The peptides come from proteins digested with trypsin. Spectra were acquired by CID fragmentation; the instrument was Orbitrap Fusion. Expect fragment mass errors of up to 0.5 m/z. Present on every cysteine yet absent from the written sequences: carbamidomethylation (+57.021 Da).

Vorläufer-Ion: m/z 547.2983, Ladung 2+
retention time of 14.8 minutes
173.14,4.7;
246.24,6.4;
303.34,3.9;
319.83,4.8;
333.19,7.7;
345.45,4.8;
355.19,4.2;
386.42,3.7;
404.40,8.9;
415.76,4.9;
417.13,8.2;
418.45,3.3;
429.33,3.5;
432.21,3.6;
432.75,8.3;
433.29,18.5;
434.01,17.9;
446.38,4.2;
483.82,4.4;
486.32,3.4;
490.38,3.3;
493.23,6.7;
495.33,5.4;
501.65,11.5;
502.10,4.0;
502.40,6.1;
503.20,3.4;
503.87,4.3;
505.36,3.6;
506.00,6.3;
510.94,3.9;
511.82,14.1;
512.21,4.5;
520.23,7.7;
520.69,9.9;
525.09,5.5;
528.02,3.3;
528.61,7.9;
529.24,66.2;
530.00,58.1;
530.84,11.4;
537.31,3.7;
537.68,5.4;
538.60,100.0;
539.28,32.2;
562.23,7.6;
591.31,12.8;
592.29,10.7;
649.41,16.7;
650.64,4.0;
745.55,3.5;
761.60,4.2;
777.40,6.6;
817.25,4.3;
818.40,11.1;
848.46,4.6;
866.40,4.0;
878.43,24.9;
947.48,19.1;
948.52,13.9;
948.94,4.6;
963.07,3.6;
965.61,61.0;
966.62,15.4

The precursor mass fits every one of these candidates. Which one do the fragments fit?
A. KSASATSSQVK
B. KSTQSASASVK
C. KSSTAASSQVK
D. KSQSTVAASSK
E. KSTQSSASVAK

B.

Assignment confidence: 99%
Fragment assignments: y2 +VK 246.24 | y3 +S 333.19 | y4 +A 404.40 | y7 +SAS 649.41 | y8 +Q 777.40 | y9 +T 878.43 | y10 +S 965.61 | b9 848.46 | b10 +V 947.48 | p-H2O(2+) 538.60 | y10+i 966.62